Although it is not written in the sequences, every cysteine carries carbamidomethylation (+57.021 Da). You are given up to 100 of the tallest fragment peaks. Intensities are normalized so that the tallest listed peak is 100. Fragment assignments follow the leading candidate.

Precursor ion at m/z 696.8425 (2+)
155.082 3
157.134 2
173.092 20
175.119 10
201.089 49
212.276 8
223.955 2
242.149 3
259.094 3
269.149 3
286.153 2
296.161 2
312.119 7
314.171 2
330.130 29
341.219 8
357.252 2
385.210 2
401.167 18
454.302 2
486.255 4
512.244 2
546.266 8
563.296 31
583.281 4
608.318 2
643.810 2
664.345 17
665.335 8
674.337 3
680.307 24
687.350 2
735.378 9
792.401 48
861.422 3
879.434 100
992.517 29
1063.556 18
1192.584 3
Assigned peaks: y1 +R 175.12, y4 +PYQ 563.30, y5 +T 664.35, y6 +A 735.38, y7 +G 792.40, y8 +S 879.43, y9 +L 992.52, y10 +A 1063.56, b2 +AE 201.09, b3 +E 330.13, b4 +A 401.17, y2-NH3 286.15, y4-NH3 546.27, y8-H2O 861.42, b3-H2O 312.12, a2 173.09, int(EE) 259.09, int(EAL-H2O) 296.16, int(EAL) 314.17
Ranked matches:
1. AEEALSGATPYQR, probability 99%
Elemental formula: C59H93N17O22
Calculated mass: 1391.6681 Da
Mass error: +1.7 ppm
Bond coverage: 9 of 12
Source protein: 3-methylmercaptopropionyl-CoA dehydrogenase (BruAb1_0435, Q57EV3)
Measured neutral mass: 1391.670 Da
Stretches of unproven order: A1-E2, P10-Q12

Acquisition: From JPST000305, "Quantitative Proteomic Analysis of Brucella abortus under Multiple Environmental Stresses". Derived from Brucella abortus. Cells were washed, sonicated in lysis buffer, then proteins were reduced, alkylated and trypsin-digested in solution. Nano-LC C18, 195 min gradient, Q Exactive HF, data-dependent top-15 HCD, label-free quantification with Proteome Discoverer/SEQUEST. Sample conditions: strain: 104-M; material: cells. The peptides come from proteins digested with trypsin.